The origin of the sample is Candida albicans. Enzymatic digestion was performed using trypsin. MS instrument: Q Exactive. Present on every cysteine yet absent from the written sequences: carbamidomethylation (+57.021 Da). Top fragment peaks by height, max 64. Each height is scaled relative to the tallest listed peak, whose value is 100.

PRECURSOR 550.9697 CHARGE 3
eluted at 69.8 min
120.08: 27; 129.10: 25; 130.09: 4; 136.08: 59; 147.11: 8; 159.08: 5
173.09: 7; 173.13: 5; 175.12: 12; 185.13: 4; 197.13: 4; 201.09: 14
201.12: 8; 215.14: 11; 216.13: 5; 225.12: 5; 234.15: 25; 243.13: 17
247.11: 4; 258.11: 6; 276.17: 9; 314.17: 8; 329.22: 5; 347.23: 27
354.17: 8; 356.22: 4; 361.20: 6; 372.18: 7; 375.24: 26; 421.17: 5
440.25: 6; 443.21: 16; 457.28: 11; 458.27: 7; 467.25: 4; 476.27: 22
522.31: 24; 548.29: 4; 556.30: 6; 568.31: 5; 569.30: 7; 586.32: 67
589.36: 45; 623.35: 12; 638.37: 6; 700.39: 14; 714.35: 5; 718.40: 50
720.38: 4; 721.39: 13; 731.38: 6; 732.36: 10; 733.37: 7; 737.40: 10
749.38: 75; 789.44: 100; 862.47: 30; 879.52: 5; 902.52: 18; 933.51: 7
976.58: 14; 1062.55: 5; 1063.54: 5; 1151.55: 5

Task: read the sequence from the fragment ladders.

The precursor is at m/z 550.9697, its charge is 3+, and its neutral mass is 1649.887 Da.

y ladder, read from the C-terminal end, beginning with water plus a proton (19.018):
y1 147.11: +128.09 = K
y2 234.15: +87.04 = S
y3 347.23: +113.08 = L/I
y4 476.27: +129.04 = E
y5 589.36: +113.09 = L/I
y6 718.40: +129.04 = E
y7 789.44: +71.04 = A
y8 902.52: +113.08 = L/I
MH+ - last y ion: 748.37 = an open gap

The b ions, taken from the N-terminus, build up from a proton (1.007):
b2 216.13: +215.12 = a mass that would fit K + S
b3 329.22: +113.09 = L/I
b4 457.28: +128.06 = Q
b5 586.32: +129.04 = E
b6 749.38: +163.06 = Y
b7 862.47: +113.09 = L/I
b8 933.51: +71.04 = A
b9 1062.55: +129.04 = E

So far the sequence reads [215.12 Da]LQEYLAELELSK, with masses in place of the unread parts. L is written for L/I.

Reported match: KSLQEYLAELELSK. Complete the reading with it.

215.12 Da is KS, whose residues add up to 215.127.
Total: 1649.888 Da calculated, 1649.887 Da from the precursor.

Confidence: 0.99
Interpreted peaks:
mz,ion
147.11,y1
234.15,y2
347.23,y3
476.27,y4
589.36,y5
718.40,y6
789.44,y7
902.52,y8
216.13,b2
329.22,b3
457.28,b4
586.32,b5
749.38,b6
862.47,b7
933.51,b8
1062.55,b9
129.10,y1-H2O
130.09,y1-NH3
700.39,y6-H2O
440.25,b4-NH3
568.31,b5-H2O
569.30,b5-NH3
731.38,b6-H2O
732.36,b6-NH3
721.39,a6
173.09,int AE-CO
173.13,int SL-CO
185.13,int LA
201.09,int AE
201.12,int SL
215.14,int EL-CO
225.12,int EL-H2O
243.13,int EL
258.11,int QE
314.17,int LAE
354.17,int ELE-H2O
356.22,int LEL
372.18,int ELE
421.17,int QEY
443.21,int AELE
136.08,Y immonium